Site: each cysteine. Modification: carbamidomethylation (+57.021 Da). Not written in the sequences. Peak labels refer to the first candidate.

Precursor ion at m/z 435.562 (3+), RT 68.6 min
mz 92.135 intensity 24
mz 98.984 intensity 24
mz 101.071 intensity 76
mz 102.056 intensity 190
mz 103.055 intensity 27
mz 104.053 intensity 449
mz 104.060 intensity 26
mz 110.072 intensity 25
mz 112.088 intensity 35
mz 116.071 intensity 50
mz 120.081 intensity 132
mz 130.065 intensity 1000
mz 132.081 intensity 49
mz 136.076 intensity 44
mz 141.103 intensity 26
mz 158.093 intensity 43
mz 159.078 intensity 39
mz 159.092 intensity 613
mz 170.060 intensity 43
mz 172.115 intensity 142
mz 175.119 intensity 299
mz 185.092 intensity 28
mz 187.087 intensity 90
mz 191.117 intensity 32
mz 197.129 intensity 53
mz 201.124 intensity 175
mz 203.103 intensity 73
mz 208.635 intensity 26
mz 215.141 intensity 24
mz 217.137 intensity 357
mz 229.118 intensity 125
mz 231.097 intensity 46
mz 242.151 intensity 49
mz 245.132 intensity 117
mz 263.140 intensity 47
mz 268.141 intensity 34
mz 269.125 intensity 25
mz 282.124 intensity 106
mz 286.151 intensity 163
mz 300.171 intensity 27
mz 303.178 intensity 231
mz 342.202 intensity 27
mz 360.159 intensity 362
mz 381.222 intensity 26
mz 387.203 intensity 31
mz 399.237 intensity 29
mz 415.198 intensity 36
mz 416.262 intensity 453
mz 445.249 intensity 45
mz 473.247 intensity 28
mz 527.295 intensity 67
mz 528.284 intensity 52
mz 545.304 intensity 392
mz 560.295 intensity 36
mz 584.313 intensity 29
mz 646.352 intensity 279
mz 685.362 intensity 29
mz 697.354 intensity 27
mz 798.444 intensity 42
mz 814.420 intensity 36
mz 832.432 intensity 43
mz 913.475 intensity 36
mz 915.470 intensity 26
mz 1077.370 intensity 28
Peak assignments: y1 +R at 175.119, y2 +Q at 303.178, y3 +L at 416.262, y3++ at 208.635, y4 +E at 545.304, y5 +T at 646.352, y6 +W at 832.432, b2 +ML at 245.132, b3 +D at 360.159, b4 +L at 473.247, y1-NH3 at 158.093, y2-NH3 at 286.151, y3-NH3 at 399.237, y4-H2O at 527.295, y6-H2O at 814.420, a2 at 217.137, a4 at 445.249, LD-CO internal at 201.124, TE-CO internal at 203.103, LD internal at 229.118, TE internal at 231.097, LQ internal at 242.151, LW internal at 300.171, LDL internal at 342.202, DLW internal at 415.198, LDLW internal at 528.284, Imm-Q at 101.071, Imm-E at 102.056, Imm-M at 104.053, Imm-R-NH3 at 112.088, Imm-W at 159.092
Potential peptides:
#1 MLDLWTELQR 99%
Mods: none; Molecular formula: C58H93N15O17S; Calculated monoisotopic mass: 1303.6595 Da; Intensity explained: 67%; Bond coverage: 8 of 9; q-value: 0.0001; Residues the ladder does not order: M1-L2

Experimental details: Protein cleavage by trypsin. Spectra were acquired by HCD fragmentation.